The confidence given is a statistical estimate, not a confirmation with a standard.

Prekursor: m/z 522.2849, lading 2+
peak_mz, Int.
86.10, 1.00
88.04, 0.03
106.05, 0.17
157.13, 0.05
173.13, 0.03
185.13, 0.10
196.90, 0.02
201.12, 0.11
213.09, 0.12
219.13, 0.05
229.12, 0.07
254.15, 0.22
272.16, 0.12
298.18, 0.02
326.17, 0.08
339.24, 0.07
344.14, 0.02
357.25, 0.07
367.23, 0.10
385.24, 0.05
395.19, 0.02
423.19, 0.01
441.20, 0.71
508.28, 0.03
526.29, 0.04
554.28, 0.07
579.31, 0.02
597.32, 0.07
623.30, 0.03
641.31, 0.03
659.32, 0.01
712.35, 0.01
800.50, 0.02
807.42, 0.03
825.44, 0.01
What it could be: {"IASIPDIDIS": 0.99}
Modifications: none; Molecular formula: C46H78N10O17; Error: +0.6 ppm
Assigned peaks:
| m/z | ion |
|---|---|
| 86.10 | immonium L/I |
| 88.04 | y1-H2O |
| 106.05 | y1 |
| 157.13 | a2 |
| 185.13 | b2 |
| 201.12 | y2-H2O |
| 213.09 | int PD |
| 219.13 | y2 |
| 229.12 | int DI |
| 254.15 | b3-H2O |
| 272.16 | b3 |
| 298.18 | int SIP |
| 326.17 | int IPD |
| 344.14 | int DID |
| 357.25 | a4 |
| 367.23 | b4-H2O |
| 385.24 | b4 |
| 441.20 | int PDID |
| 554.28 | int PDIDI |
| 579.31 | b6-H2O |
| 597.32 | b6 |
| 641.31 | y6-H2O |
| 659.32 | y6 |
| 807.42 | b8-H2O |
| 825.44 | b8 |

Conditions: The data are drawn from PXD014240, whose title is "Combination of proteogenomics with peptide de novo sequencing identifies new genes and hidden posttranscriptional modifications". The sample analysed here came from Sordaria macrospora. Experimental condition: strain: R19027 (wild type); genotype: wild type; genome: PRJNA391581; material: mycelium; time: 7 days; medium: BMM liquid medium; method: trypsin digestion, pH 8. Digestion of the proteins employed trypsin.